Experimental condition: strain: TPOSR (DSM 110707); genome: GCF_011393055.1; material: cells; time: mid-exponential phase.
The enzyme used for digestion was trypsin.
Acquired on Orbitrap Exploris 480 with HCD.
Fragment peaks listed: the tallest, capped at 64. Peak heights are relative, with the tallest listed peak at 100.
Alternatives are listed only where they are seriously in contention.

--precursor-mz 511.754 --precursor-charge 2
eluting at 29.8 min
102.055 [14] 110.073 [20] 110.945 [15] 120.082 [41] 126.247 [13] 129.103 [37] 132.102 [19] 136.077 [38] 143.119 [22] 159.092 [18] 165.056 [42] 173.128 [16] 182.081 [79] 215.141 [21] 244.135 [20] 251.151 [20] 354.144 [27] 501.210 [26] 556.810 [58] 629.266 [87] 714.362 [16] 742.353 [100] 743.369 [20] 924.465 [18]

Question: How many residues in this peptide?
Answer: Its length is 8 residues.

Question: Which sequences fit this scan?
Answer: TDHFQLVY
Probability correct: 0.99

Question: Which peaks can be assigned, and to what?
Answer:
* 182.081 = y1
* 354.144 = b3
* 501.210 = b4
* 629.266 = b5
* 742.353 = b6
* 714.362 = a6
* 110.073 = imm(H)
* 120.082 = imm(F)
* 136.077 = imm(Y)

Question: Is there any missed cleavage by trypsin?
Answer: Missed cleavages: none.